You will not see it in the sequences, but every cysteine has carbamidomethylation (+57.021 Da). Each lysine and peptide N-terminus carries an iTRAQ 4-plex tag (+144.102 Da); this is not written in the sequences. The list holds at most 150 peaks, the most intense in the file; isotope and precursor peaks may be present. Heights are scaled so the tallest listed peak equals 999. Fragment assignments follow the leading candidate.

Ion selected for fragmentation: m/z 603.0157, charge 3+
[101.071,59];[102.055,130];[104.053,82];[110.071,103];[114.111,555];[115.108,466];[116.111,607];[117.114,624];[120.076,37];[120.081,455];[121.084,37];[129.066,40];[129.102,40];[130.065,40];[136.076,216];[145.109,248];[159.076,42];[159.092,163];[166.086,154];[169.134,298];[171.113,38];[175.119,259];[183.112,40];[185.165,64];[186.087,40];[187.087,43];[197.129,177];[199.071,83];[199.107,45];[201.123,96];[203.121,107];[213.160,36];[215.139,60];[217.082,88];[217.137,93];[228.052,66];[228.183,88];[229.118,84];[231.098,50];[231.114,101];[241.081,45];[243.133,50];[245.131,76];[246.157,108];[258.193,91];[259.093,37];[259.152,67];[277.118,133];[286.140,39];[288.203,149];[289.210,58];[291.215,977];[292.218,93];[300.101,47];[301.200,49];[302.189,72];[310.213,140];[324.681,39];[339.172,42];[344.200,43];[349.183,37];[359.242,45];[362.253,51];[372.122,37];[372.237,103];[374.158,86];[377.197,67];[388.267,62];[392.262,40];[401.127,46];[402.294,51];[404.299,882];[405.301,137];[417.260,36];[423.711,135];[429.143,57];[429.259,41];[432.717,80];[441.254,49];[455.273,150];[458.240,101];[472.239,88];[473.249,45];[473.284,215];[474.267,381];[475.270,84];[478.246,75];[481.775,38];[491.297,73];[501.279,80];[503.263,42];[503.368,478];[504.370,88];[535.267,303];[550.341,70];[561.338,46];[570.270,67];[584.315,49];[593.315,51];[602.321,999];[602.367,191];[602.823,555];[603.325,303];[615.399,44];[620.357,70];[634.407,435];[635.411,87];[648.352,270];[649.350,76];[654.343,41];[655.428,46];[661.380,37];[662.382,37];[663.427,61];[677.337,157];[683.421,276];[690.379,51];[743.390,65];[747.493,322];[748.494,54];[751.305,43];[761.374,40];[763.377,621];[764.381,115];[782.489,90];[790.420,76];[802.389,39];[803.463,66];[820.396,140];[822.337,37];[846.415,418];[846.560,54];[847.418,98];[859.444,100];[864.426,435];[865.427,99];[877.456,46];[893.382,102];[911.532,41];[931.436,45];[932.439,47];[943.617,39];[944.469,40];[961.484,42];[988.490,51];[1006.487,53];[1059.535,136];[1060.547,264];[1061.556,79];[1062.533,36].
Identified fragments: 104.053 [immonium M] | 114.111 [reporter ion] | 115.108 [reporter ion] | 116.111 [reporter ion] | 117.114 [reporter ion] | 145.109 [cleaved tag] | 159.076 [int. TG] | 169.134 [int. PV-CO] | 171.113 [int. GL] | 185.165 [int. VL-CO] | 197.129 [int. PV] | 199.071 [int. DT-H2O] | 199.107 [int. TP] | 201.123 [int. LD-CO] | 203.121 [int. MV-CO] | 213.160 [int. VL] | 217.082 [int. DT] | 217.137 [int. LM-CO] | 229.118 [int. LD] | 231.114 [int. MV] | 245.131 [int. LM] | 246.157 [b1] | 286.140 [int. GLD] | 291.215 [y1] | 292.218 [y1 isotope] | 310.213 [int. PVL] | 344.200 [int. VLM] | 377.197 [b2] | 404.299 [y2] | 405.301 [y2 isotope] | 441.254 [int. PVLM] | 478.246 [b3] | 503.368 [y3] | 504.370 [y3 isotope] | 535.267 [b4] | 620.357 [a5] | 634.407 [y4] | 635.411 [y4 isotope] | 648.352 [b5] | 649.350 [b5 isotope] | 747.493 [y5] | 748.494 [y5 isotope] | 763.377 [b6] | 764.381 [b6 isotope] | 846.415 [b7-H2O] | 846.560 [y6] | 847.418 [b7-H2O isotope] | 864.426 [b7] | 865.427 [b7 isotope] | 943.617 [y7] | 961.484 [b8] | 1060.547 [b9] | 1061.556 [b9 isotope]
Interpretation: TMTGLDTPVLMVIK
Probability correct: 99%
Modifications: only the fixed ones | Molecular formula: C75[13C]6H143N17[15N]2O22S2 | Calculated monoisotopic mass: 1806.0238 Da | Matched intensity: 54% | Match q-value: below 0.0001 | Stretches of unproven order: none

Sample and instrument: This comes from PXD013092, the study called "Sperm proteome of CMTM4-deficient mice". Organism(s): Mus musculus. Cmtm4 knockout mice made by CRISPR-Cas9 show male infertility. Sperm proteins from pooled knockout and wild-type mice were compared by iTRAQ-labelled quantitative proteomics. Conditions of this sample: material: sperm; itraq mix: Cmtm4 knockout and wild type. The protease here was trypsin. Acquisition was done on Q Exactive.